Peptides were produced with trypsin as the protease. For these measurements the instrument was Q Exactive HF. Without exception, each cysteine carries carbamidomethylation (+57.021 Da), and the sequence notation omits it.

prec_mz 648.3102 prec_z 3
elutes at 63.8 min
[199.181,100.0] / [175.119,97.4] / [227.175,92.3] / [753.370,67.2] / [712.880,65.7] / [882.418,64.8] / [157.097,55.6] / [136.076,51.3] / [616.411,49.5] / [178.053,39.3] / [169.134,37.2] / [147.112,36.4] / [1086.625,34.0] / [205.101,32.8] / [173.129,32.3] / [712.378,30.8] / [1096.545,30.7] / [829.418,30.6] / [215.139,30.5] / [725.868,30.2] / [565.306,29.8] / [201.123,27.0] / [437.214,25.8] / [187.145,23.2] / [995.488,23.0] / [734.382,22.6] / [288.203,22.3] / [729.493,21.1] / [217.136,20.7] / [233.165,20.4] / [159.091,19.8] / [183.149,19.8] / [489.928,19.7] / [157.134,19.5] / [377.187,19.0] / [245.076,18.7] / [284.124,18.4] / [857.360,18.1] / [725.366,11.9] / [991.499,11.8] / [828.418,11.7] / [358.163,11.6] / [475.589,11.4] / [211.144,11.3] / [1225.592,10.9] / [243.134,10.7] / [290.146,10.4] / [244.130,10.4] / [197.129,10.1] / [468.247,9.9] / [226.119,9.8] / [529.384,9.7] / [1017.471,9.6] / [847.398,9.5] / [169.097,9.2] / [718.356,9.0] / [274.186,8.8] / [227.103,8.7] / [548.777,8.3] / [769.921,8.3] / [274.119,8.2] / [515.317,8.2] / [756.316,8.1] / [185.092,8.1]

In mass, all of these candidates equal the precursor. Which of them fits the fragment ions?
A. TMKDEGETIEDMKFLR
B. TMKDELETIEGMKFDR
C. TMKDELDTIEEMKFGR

Best fit: B
Match counts for b and y ions: 2 for A, 13 for B and 3 for C.

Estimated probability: 0.90
Explained peaks: 175.119 -> y(1), 205.101 -> a(2), 290.146 -> y(2), 358.163 -> int DEL, 377.187 -> y(6)++, 437.214 -> y(3), 548.777 -> y(9)++, 565.306 -> y(4), 718.356 -> b(6), 725.366 -> y(12)-H2O++, 753.370 -> y(6), 847.398 -> b(7), 882.418 -> y(7), 995.488 -> y(8), 1096.545 -> y(9), 1225.592 -> y(10)